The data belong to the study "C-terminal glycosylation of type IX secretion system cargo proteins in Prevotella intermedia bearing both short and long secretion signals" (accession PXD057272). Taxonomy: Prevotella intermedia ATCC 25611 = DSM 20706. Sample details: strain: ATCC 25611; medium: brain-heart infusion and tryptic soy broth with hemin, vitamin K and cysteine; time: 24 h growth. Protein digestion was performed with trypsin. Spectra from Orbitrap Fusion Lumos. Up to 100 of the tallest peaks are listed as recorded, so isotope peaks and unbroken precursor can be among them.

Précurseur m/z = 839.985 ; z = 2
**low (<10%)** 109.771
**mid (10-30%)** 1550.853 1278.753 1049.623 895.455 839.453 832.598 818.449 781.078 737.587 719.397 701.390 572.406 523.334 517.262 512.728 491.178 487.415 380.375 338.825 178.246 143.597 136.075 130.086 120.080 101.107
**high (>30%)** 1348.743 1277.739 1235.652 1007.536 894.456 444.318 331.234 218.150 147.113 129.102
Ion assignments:
ion	m/z
y(1)	147.11
y(2)	218.15
y(3)	331.23
y(4)	444.32
y(9)	1049.62
y(11)	1277.74
b(5)	517.26
b(8)	894.46
b(9)	1007.54
b(11)	1235.65
b(12)	1348.74
y(1)-H2O	129.10
y(1)-NH3	130.09
a(1)	101.11
imm. Y	136.08
b(8) iso1	895.46
y(11) iso1	1278.75
Call: KTTADITYLIDLLAK 0.99
PTMs: none | Theoretical neutral mass: 1677.9553 Da | Cleavages seen: 9 of 14 | Observed mass: 1677.955 Da